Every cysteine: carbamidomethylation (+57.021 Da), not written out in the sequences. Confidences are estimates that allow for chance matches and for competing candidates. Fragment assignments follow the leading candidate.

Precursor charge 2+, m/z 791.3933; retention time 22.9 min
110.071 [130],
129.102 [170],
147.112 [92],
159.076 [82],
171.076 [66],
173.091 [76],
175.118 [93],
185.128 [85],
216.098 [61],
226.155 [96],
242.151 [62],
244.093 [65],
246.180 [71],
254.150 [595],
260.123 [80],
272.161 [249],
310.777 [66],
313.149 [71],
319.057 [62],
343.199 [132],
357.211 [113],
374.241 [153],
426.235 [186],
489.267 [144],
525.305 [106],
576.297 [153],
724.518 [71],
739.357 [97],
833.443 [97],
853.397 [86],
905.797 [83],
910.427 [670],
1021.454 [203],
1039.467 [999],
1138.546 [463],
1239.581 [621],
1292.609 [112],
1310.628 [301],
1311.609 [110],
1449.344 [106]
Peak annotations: 147.112: y1; 246.180: y2; 374.241: y3; 489.267: y4; 576.297: y5; 739.357: y6; 853.397: y7; 910.427: y8; 1039.467: y9; 1138.546: y10; 1239.581: y11; 1310.628: y12; 159.076: b2; 272.161: b3; 343.199: b4; 129.102: y1-18; 357.211: y3-17; 1021.454: y9-18; 1292.609: y12-18; 254.150: b3-18; 426.235: b5-18; 525.305: b6-18; 173.091: internal-AT; 185.128: internal-IA; 216.098: internal-DQ-28; 244.093: internal-DQ
Best match: GTIATVEGNYSDQVK
ID confidence: high, 99%
Modified residues: none | Formula: C67H108N18O26 | Calculated monoisotopic mass: 1580.7682 Da | Error: +2.4 ppm | Backbone bonds with an ion: 13 of 14 | Observed mass: 1580.772 Da

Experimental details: Species in the dataset: Anaerostipes caccae and Pseudoramibacter alactolyticus. Sample details: material: cells; time: mid-exponential phase. The proteins had been digested by trypsin. Peptides were fragmented with HCD and the spectra were recorded on Q Exactive.